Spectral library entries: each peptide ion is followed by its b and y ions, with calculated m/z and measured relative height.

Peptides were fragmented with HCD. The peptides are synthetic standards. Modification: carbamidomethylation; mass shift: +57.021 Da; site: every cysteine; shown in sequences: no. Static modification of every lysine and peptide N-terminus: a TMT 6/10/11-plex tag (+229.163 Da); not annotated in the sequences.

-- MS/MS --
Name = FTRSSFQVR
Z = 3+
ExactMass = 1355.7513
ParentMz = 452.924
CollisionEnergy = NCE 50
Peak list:
175.119  100 y1
274.187  15 y2
317.697  15 b3++
361.213  3 b4++
377.239  52 b1
402.246  15 y3
404.729  9 b5++
478.286  18 b2
549.314  12 y4
636.346  12 y5
723.378  18 y6
808.451  3 b5
980.527  2 y8

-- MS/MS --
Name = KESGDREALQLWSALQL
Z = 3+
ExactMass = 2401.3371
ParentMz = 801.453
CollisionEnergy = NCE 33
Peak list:
132.102  3 y1
260.160  27 y2
358.739  3 b2++
373.245  6 y3
488.279  6 b5++
531.314  2 y5
630.851  4 b7++
666.370  7 b8++
716.471  3 b2
722.912  7 b9++
786.941  42 b10++
843.483  62 b11++
936.523  38 b12++
975.551  6 b5
980.039  54 b13++
1015.557  100 b14++
1072.099  49 b15++
1136.129  6 b16++

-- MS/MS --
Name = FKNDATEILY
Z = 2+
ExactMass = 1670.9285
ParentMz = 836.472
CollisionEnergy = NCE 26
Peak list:
295.165  3 y2
517.805  2 b5++
568.329  4 b6++
632.851  61 b7++
689.393  100 b8++
745.935  86 b9++
963.566  1 b4
1264.694  3 b7
1377.778  3 b8

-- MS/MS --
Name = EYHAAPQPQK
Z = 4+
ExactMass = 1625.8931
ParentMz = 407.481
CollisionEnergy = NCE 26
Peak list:
301.197  58 y3++
330.171  13 b3++
365.690  20 b4++
376.276  48 y1
401.208  100 b5++
449.735  15 b6++
504.334  22 y2
513.764  43 b7++
522.276  6 b2
562.290  5 b8++
601.387  26 y3
659.335  2 b3
730.372  4 b4
801.409  9 b5

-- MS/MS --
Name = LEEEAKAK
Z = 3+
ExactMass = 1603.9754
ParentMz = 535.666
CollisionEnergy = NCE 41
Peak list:
343.254  54 b1
376.276  100 y1
402.789  17 y3++
438.308  53 y4++
447.313  76 y2
472.297  36 b2
502.829  26 y5++
567.350  23 y6++
579.842  18 b6++
601.339  39 b3
615.361  19 b7++
631.871  49 y7++
730.382  55 b4
801.419  32 b5
804.571  11 y3
875.608  12 y4

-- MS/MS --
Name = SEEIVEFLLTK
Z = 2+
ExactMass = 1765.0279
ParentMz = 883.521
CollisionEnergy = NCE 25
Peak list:
317.202  19 b1
376.276  78 y1
446.245  42 b2
477.323  100 y2
575.287  70 b3
590.407  78 y3
688.371  79 b4
703.492  48 y4
787.440  76 b5
850.560  70 y5
916.482  84 b6
979.603  64 y6
1063.551  53 b7
1078.671  60 y7
1176.635  64 b8
1191.755  35 y8
1289.719  49 b9
1320.798  24 y9
1390.767  24 b10
1449.840  11 y10